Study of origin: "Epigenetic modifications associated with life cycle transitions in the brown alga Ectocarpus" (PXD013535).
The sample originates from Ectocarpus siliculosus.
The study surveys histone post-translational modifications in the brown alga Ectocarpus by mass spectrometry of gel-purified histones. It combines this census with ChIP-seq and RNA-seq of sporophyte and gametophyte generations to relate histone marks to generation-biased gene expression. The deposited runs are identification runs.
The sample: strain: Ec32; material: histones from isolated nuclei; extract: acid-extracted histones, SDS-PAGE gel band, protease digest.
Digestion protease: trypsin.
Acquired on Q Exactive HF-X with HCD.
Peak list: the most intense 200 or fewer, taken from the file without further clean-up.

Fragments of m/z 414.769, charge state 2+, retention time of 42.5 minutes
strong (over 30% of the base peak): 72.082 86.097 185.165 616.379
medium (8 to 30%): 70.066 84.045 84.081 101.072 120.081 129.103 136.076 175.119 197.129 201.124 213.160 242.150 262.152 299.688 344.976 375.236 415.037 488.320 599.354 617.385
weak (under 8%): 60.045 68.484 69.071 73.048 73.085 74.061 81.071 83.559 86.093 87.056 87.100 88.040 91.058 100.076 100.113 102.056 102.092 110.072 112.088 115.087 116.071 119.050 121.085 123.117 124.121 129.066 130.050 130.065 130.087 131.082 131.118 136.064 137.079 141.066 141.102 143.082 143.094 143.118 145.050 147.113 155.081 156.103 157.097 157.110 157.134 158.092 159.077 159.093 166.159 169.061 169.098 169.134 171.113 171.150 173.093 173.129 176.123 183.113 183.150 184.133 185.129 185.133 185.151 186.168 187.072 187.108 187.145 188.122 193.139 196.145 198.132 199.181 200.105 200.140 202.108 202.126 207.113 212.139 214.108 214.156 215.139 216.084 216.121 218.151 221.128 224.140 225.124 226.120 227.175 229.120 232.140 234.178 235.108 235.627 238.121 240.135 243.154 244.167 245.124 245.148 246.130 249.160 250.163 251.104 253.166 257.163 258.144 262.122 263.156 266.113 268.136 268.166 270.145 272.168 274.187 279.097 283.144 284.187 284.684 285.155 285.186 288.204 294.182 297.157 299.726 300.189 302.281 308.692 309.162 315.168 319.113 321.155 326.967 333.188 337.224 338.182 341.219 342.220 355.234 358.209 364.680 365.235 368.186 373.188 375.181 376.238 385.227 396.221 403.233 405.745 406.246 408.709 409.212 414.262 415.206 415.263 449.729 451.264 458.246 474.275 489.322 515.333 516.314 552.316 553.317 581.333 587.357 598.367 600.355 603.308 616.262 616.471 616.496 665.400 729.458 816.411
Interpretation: VIQIISR
Est. probability: 99%
Next best: -
PTMs: none
Molecular formula: C37H69N11O10
Calculated monoisotopic mass: 827.5229 Da
Matched intensity: 60%
Protein match: ATP-dependent Clp protease ATP-binding subunit clpA homolog (clpC, D1J7B8)
Location: 218-224
Order taken from the database: none
Ion assignments:
- imm(L/I), 86.10
- a2, 185.17
- y5, 616.38
- imm(V), 72.08
- y4, 488.32
- y5-H2O++, 299.69
- y1, 175.12
- b2, 213.16
- imm(Q), 101.07
- y3, 375.24
- int. IS, 201.12
- y2, 262.15
- int. IQ, 242.15
- y5 13C, 617.39
- y5-NH3, 599.35
- imm(Q-NH3), 84.05
- int. IQ-CO, 214.16
- y4 13C, 489.32
- b3, 341.22
- a2 13C, 186.17
- y5-H2O++ 13C, 300.19
- y5-H2O, 598.37
- y2-NH3, 245.12
- int. IS-CO, 173.13
- imm(L/I) 13C, 87.10
- int. II-CO, 199.18
- y1-NH3, 158.09
- y6, 729.46
- y3 13C, 376.24
- y3-NH3, 358.21
- imm(R-NH3), 112.09
- int. II, 227.18
- y5-NH3 13C, 600.36
- int. IS-H2O, 183.11
- y6++, 365.24
- imm(S), 60.05
- int. IS 13C, 202.13
- b3 13C, 342.22
- int. IQI, 355.23
- y2-NH3 13C, 246.13
- y5++, 308.69
- y1 13C, 176.12
- y2 13C, 263.16
- int. IQ 13C, 243.15
- y1-H2O, 157.11
- imm(V) 13C, 73.09